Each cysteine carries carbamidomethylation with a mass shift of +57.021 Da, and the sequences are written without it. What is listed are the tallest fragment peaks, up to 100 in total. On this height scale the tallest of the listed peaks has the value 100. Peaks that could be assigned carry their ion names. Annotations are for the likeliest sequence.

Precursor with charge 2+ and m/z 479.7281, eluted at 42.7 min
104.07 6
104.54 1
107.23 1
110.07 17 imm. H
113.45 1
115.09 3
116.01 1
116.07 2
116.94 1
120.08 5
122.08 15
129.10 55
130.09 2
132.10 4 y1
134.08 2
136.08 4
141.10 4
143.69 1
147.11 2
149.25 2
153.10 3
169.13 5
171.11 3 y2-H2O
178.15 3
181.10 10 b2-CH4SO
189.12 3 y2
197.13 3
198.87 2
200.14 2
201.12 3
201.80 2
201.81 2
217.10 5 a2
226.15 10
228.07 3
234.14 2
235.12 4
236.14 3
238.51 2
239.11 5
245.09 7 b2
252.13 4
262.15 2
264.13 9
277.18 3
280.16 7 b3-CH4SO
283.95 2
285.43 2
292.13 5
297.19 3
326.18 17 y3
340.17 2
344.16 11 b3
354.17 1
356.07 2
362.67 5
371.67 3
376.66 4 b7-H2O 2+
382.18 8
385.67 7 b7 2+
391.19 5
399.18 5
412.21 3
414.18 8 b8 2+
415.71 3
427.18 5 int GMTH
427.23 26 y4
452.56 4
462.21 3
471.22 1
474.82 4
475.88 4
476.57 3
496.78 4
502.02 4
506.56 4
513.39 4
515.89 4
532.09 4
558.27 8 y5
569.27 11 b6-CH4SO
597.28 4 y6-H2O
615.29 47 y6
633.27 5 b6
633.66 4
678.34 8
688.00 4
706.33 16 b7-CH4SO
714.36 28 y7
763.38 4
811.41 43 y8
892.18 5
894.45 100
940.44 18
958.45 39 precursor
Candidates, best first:
  M(ox)PVGMTHGL: 99%
Precursor error: +0.5 ppm; From protein: TOX high mobility group box family member 4 (TOX4, O94842); Measured neutral mass: 957.442 Da; Stretches of unproven order: none

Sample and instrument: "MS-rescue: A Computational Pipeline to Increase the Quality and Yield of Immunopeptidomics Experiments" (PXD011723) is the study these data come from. Sample: Homo sapiens. The peptides were not produced by a protease digestion step. Source instrument: Orbitrap Fusion Lumos.